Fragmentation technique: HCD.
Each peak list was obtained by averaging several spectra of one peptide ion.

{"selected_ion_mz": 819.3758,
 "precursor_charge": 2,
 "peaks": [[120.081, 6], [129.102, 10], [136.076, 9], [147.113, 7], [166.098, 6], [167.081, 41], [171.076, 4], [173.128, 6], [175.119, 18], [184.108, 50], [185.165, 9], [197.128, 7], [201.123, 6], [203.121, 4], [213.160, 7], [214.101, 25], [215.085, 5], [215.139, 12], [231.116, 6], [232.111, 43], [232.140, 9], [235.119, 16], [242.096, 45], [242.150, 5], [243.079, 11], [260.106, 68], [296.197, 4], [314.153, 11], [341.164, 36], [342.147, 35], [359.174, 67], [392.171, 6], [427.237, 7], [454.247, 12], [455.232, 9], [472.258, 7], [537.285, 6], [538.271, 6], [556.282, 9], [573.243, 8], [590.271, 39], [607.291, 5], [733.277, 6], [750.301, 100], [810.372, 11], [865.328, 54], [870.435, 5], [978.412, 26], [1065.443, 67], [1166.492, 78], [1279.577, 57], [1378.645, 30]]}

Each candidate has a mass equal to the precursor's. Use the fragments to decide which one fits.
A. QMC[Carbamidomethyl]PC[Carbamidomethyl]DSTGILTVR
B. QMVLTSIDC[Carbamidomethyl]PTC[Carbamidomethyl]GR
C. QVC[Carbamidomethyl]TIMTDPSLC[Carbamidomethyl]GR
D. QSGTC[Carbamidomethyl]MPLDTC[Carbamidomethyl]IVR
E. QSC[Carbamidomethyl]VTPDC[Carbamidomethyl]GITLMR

It is B, QMVLTSIDC[Carbamidomethyl]PTC[Carbamidomethyl]GR. Matched b and y ions stand at 3 for A, 14 for B, 3 for C, 1 for D and 1 for E.

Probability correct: 0.99
Assigned peaks: {"y(1)+": 175.119, "y(2)+": 232.140, "y(3)+": 392.171, "y(5)+": 590.271, "y(6)+": 750.301, "y(7)+": 865.328, "y(8)+": 978.412, "y(9)+": 1065.443, "y(10)+": 1166.492, "y(11)+": 1279.577, "y(12)+": 1378.645, "b(2)+": 260.106, "b(3)+": 359.174, "b(4)+": 472.258, "y(5)-NH3+": 573.243, "y(6)-NH3+": 733.277, "b(2)-H2O+": 242.096, "b(2)-NH3+": 243.079, "b(3)-H2O+": 341.164, "b(3)-NH3+": 342.147, "b(4)-H2O+": 454.247, "b(4)-NH3+": 455.232, "b(5)-NH3+": 556.282, "b(8)-H2O+": 870.435, "a(2)+": 232.111, "p-H2O++": 810.372, "internal SI-CO": 173.128, "internal VL-CO": 185.165, "internal LT-H2O": 197.128, "internal SI": 201.123, "internal MV-CO": 203.121, "internal VL": 213.160, "internal LT": 215.139, "internal MV": 231.116}